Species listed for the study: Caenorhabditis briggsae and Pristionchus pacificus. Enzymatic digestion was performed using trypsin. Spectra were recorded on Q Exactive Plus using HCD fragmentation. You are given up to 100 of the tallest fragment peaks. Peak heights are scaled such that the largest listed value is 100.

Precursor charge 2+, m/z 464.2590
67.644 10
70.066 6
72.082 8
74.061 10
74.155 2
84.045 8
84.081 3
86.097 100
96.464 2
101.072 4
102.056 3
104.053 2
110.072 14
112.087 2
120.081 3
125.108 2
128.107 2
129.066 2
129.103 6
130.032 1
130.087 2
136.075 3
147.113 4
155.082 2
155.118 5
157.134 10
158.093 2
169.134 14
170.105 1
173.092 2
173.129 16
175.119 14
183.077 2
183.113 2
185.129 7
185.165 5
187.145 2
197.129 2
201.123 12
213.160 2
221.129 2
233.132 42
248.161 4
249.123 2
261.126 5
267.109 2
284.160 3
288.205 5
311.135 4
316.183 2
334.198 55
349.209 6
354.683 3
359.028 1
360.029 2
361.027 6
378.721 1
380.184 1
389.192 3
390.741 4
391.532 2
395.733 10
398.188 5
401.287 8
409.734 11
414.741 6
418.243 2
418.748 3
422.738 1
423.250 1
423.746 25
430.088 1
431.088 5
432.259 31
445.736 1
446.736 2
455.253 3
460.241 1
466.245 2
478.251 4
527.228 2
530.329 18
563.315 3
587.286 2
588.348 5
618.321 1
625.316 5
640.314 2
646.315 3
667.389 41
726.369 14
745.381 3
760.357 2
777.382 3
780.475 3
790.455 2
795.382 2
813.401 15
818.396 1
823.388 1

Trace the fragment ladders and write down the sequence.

Precursor at m/z 464.2590 and 2+, hence neutral mass 926.503 Da.

Starting from water plus a proton (19.018), the y series reads from the C-terminus:
y1 175.119: +156.101 = R
y2 288.205: +113.086 = L/I
y3 401.287: +113.082 = L/I
y4 530.329: +129.042 = E
y5 667.389: +137.060 = H
y6 780.475: +113.086 = L/I
MH+ exceeds the last y ion by 147.04, corresponding to M(+15.99)

b fragments, read from the N-terminus, starting with one proton (1.007):
b2 261.126: +260.119 = a gap consistent with L/I + M(+15.99), or P + Y
b3 398.188: +137.062 = H
b4 527.228: +129.040 = E
b5 640.314: +113.086 = L/I
Between the last b ion and the whole peptide (MH+ - H2O): 269.19 = a gap consistent with L/I + R

Matched peptide: M(ox)IHELLR. Calculated mass: 926.501 Da. The masses do not tell L from I, so that choice is not read from the ladders.

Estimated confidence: 0.99
Peak labels: 84.045 immonium E-H2O; 86.097 immonium L/I; 102.056 immonium E; 104.053 immonium M; 110.072 immonium H; 112.087 immonium R-NH3; 158.093 y1-NH3; 175.119 y1; 197.129 b2-CH4SO; 233.132 a2; 261.126 b2; 267.109 int(HE); 288.205 y2; 334.198 y5^2; 390.741 y6^2; 398.188 b3; 401.287 y3; 432.259 precursor-CH4SO^2; 455.253 precursor-H2O^2; 527.228 b4; 530.329 y4; 640.314 b5; 667.389 y5; 780.475 y6